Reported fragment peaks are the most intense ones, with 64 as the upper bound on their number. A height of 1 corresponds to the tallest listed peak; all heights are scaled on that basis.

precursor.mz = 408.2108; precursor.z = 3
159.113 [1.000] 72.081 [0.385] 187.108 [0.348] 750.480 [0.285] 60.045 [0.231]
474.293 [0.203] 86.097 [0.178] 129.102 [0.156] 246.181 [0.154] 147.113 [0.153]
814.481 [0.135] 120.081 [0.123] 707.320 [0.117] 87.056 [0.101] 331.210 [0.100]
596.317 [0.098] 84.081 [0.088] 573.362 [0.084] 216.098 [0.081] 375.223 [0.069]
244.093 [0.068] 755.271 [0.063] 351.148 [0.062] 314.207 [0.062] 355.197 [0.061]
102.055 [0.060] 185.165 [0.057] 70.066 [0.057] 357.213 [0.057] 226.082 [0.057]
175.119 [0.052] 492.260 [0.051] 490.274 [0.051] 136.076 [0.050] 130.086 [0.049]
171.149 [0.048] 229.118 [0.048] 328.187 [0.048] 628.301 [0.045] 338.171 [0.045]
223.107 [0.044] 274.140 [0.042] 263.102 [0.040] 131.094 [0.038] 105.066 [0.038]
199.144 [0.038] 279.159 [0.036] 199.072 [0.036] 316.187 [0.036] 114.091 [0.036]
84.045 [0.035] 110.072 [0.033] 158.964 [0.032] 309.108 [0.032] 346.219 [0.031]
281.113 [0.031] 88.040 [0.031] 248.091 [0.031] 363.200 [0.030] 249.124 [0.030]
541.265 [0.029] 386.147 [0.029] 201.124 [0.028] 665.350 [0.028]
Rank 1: ATANYANSALAR
Certainty: 0.60
Close rivals: none
Peak identities:
60.045  imm(S)
86.097  imm(L/I)
87.056  imm(N)
175.119  y1
136.076  imm(Y)
316.187  y6++

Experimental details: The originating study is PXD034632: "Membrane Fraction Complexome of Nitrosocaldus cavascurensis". Species sampled: Candidatus Nitrosocaldus cavascurensis. Conditions of this sample: material: cell membrane fraction; medium: freshwater medium with 1 mM ammonium chloride and 1 mM pyruvate; setting: bioreactor batch culture at 68 °C, pH 7.0; extract: n-dodecyl-beta-D-maltoside solubilized membrane proteins, blue-native PAGE gel bands. The proteins were cleaved with trypsin. MS/MS acquired on Q Exactive HF. Multiply charged fragments may be listed at their singly charged m/z, since the data were charge-deconvoluted.